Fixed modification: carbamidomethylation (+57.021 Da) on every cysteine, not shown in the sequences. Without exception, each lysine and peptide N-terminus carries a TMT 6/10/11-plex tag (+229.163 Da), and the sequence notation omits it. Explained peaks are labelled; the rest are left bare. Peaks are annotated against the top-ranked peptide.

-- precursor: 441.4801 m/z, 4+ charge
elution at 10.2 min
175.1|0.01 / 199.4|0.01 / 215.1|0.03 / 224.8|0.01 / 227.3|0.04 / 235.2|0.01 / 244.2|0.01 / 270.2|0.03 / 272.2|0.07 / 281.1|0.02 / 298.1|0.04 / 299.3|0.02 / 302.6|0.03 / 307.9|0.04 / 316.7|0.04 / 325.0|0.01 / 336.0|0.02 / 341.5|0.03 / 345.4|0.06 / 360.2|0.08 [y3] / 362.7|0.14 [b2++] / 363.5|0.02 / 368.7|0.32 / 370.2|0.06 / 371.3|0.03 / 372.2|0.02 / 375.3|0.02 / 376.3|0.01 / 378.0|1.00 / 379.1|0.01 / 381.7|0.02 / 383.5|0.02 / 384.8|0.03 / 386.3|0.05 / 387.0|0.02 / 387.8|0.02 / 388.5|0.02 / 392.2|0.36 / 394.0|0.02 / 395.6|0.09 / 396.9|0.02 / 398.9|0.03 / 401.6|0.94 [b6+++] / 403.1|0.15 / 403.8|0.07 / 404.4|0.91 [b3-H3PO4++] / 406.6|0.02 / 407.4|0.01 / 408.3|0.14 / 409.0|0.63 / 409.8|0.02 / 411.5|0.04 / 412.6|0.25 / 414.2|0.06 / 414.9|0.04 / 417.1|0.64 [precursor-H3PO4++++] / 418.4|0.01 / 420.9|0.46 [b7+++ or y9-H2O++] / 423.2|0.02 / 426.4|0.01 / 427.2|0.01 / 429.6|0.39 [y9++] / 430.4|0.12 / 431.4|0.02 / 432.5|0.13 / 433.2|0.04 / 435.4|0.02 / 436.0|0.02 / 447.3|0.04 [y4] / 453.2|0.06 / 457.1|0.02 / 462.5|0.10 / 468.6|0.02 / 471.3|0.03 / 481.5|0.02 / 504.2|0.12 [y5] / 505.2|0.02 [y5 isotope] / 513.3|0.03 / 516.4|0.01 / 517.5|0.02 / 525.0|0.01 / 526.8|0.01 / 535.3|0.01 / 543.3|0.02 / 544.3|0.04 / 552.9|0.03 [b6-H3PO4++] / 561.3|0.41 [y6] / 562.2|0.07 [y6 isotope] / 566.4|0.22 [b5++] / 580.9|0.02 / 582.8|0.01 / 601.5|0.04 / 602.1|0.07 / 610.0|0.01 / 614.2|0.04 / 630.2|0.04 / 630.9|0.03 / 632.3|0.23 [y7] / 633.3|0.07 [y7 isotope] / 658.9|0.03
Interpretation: KHT[Phospho]PEAGGSGQR [99%]
Mods: phosphorylation on T3; Precursor mass error: -0.9 ppm; Intensity explained: 48%; Backbone bonds with an ion: 7 of 11; Neutral mass: 1761.891 Da; Order not fixed by the main ion series: K1-H2, P4-E5, G10-R12

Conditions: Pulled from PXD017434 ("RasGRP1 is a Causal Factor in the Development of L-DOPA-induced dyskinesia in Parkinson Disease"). The sample was taken from Mus musculus. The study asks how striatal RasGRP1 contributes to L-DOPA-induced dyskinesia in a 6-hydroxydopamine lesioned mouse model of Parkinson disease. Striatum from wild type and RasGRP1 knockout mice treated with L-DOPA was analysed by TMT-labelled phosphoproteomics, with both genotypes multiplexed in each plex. Recorded for this sample: material: striatum; treatment: L-DOPA; extract: phosphopeptide enrichment (Fe-NTA). Enzyme used for proteolysis: trypsin. Setup: Orbitrap Fusion, CID. Fragments were measured at unit resolution, so match them within 0.5 m/z.